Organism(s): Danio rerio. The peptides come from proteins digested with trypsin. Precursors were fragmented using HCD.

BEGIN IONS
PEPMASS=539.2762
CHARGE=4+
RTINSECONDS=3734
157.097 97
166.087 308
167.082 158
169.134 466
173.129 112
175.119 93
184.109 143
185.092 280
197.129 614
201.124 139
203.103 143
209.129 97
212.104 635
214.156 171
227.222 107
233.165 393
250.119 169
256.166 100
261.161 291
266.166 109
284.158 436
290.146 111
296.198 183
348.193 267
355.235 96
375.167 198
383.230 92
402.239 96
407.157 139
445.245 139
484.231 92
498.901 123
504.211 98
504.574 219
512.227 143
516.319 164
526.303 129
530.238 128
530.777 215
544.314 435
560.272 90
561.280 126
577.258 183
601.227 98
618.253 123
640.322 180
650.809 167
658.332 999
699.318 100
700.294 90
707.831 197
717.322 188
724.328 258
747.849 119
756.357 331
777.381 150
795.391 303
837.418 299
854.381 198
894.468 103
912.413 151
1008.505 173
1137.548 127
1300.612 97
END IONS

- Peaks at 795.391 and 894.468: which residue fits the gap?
  The spacing of 99.077 matches valine (V), whose residue mass is 99.068.

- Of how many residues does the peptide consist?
  Number of residues: 18.

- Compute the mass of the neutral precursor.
  2153.076 Da, which is the difference m/z − 1.00728 multiplied by 4.

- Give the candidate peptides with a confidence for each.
  FLSPVVPNYENVHPNYHK
Probability correct: 0.99

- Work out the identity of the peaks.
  {"a2": 233.17, "b2": 261.16, "internal-PVV": 296.20, "b3": 348.19, "internal-PNY": 375.17, "internal-SPVV": 383.23, "internal-NYE": 407.16, "b4": 445.25, "internal-PNYE": 504.21, "y12³⁺": 504.57, "internal-HPNY": 512.23, "a5": 516.32, "b5-H2O": 526.30, "b5": 544.31, "y9-H2O²⁺": 560.27, "y4": 561.28, "internal-PNYEN": 618.25, "y10²⁺": 650.81, "y5": 658.33, "y11-NH3²⁺": 699.32, "y11²⁺": 707.83, "internal-PNYENV": 717.32, "y12-NH3²⁺": 747.85, "y12²⁺": 756.36, "y6": 795.39, "y7": 894.47, "y8": 1008.51, "y9": 1137.55, "y10": 1300.61}

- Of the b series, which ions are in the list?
  b2, b3, b4 and b5.

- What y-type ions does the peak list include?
  y4, y5, y6, y7, y8, y9, y10, y11 and y12.

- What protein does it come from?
  Eukaryotic translation initiation factor 3 subunit L (eif3l, Q7T2A5), residues 419 to 436.

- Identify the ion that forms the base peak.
  Ion: y5. m/z: 658.332. Corresponds to the last 5 residues (PNYHK), charge 1+.